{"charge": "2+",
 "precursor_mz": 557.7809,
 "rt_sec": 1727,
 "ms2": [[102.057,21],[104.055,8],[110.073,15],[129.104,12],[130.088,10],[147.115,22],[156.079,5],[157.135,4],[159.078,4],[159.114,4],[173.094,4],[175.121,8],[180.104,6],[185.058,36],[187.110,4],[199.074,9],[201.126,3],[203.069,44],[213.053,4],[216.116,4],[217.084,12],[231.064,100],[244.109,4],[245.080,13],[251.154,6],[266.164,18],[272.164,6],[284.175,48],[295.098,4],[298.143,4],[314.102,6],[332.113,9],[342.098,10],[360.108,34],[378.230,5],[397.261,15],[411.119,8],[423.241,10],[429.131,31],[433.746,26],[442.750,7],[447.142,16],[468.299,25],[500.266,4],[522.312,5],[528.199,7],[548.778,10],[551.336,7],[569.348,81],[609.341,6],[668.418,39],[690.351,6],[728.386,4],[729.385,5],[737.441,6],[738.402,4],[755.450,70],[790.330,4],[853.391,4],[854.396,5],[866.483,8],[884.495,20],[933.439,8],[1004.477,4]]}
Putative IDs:
- DDESVTALHK (confidence 0.99)
Modifications: none; Elemental formula: C46H75N13O19; Bonds covered: 9 of 9; Cleavage: one end was not made by the enzyme
Annotated peaks: imm. E 102.057, imm. H 110.073, y1-18 129.104, y1-17 130.088, y1 147.115, SV-28 internal 159.114, TA internal 173.094, SV internal 187.110, ES-18 internal 199.074, VT internal 201.126, a2 203.069, b2-18 213.053, ES internal 217.084, b2 231.064, DE internal 245.080, LH internal 251.154, y2-18 266.164, VTA internal 272.164, y2 284.175, a3 332.113, b3-18 342.098, b3 360.108, y7^2 378.230, y3 397.261, TALH internal 423.241, b4-18 429.131, y8-18^2 433.746, y8^2 442.750, b4 447.142, y4 468.299, y9^2 500.266, b5-18 528.199, precursor-18^2 548.778, y5-18 551.336, y5 569.348, y6 668.418, y7-18 737.441, y7 755.450, y8-18 866.483, y8 884.495

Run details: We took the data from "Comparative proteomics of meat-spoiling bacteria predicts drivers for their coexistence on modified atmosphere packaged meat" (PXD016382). Sample conditions: material: bacterial cells; medium: meat simulation medium; time: exponential growth phase. Protein digestion was performed with trypsin. Acquisition: HCD on Q Exactive HF-X.